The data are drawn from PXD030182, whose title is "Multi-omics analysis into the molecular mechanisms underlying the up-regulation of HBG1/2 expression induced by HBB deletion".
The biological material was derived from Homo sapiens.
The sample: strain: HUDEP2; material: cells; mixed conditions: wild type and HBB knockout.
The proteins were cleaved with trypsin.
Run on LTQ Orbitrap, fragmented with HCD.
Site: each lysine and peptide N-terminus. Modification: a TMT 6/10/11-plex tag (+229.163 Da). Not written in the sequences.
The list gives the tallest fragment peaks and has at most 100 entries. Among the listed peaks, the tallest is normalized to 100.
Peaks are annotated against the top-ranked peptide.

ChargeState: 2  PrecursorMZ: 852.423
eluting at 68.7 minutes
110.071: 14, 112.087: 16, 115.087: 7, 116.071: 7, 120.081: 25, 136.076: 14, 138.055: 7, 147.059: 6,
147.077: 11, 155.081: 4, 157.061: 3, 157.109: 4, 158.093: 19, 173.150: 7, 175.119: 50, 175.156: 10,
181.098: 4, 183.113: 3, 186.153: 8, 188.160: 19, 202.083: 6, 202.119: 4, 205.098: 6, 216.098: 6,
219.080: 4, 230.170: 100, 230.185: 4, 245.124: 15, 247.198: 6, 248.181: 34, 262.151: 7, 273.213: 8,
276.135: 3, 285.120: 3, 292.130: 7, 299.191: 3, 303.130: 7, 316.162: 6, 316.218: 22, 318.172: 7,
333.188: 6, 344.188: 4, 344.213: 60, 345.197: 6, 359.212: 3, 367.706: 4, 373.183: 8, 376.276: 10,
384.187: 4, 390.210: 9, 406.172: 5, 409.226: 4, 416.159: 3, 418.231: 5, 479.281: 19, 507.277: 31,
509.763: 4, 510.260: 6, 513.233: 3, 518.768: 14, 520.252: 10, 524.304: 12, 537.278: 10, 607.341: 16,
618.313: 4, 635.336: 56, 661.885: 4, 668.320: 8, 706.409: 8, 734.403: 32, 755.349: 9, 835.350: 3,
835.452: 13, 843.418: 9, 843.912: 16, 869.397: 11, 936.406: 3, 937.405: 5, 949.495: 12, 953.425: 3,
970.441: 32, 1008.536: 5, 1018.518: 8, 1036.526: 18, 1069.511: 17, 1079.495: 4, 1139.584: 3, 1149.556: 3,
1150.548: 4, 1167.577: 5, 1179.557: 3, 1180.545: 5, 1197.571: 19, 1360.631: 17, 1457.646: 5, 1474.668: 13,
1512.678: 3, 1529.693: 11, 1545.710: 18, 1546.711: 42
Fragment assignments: 175.12 y1, 262.15 y2, 333.19 y3, 390.21 y4, 537.28 y5, 668.32 y6, 755.35 y7, 869.40 y8, 970.44 y9, 1069.51 y10, 1197.57 y11, 1360.63 y12, 344.21 b1, 507.28 b2, 635.34 b3, 734.40 b4, 835.45 b5, 949.50 b6, 1036.53 b7, 1167.58 b8, 157.11 y1-18, 158.09 y1-17, 245.12 y2-17, 316.16 y3-17, 373.18 y4-17, 520.25 y5-17, 1179.56 y11-18, 1180.55 y11-17, 618.31 b3-17, 1018.52 b7-18, 1149.56 b8-18, 1150.55 b8-17, 316.22 a1, 479.28 a2, 607.34 a3, 706.41 a4, 1008.54 a7, 843.42 p-18(2+), 843.91 p-17(2+), 202.08 internal NS, 205.10 internal FG, 216.10 internal TN, 219.08 internal SM, 276.14 internal FGA, 285.12 internal TNS-18, 292.13 internal YQ, 303.13 internal TNS, 112.09 immonium R-17, 120.08 immonium F, 136.08 immonium Y, 230.17 whole tag
Leading candidate: NYQVTNSMFGASR [99%]
Theoretical neutral mass: 1702.8300 Da
Backbone bonds with an ion: 12 of 12
Protein's organism: Homo sapiens
Precursor neutral mass: 1702.831 Da